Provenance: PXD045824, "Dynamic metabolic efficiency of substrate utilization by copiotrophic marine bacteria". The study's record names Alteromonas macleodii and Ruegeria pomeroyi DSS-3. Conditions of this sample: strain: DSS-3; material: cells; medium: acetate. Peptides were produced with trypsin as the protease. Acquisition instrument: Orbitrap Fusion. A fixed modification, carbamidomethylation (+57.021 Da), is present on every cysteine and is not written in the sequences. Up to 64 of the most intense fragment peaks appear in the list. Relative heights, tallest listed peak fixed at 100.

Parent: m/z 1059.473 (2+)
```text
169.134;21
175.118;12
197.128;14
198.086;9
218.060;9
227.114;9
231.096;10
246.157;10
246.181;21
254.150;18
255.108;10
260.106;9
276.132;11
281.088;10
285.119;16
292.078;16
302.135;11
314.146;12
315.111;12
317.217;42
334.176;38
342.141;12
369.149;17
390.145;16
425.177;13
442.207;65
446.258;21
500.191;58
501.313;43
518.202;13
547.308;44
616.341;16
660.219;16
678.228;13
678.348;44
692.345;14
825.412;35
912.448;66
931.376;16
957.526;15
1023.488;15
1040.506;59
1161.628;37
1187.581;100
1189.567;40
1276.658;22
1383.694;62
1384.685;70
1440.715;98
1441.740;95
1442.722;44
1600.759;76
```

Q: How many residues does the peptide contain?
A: 21 residues in total.

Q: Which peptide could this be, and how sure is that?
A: GASGGGMCGPVFQSFMTEAVK
Confidence: 99%

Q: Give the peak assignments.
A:
1187.581	y10+
1440.715	y13+
1600.759	y14+
912.448	y8+
1383.694	y12+
1040.506	y9+
500.191	b7-H2O+
678.348	y6+
547.308	y5+
317.217	y3+
825.412	y7+
246.181	y2+
169.134	int(PV-CO)
446.258	y4+
254.150	int(GPV)
369.149	b6-H2O+
660.219	b8-H2O+
931.376	b11+
292.078	int(MC)
1023.488	y9-NH3+
197.128	int(PV)
692.345	y12++
678.228	b8+
518.202	b7+
315.111	int(CGP)
302.135	int(TEA)
276.132	int(FQ)
255.108	b4-H2O+
231.096	int(TE)
198.086	b3-H2O+
218.060	int(CG)

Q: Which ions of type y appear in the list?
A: y2, y3, y4, y5, y6, y7, y8, y9, y10, y12, y13 and y14.

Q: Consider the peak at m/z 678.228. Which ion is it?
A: Ion: b8+. m/z: 678.228. Corresponds to the first 8 residues (GASGGGMC), charge 1+.

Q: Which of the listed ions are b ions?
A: b7, b8 and b11.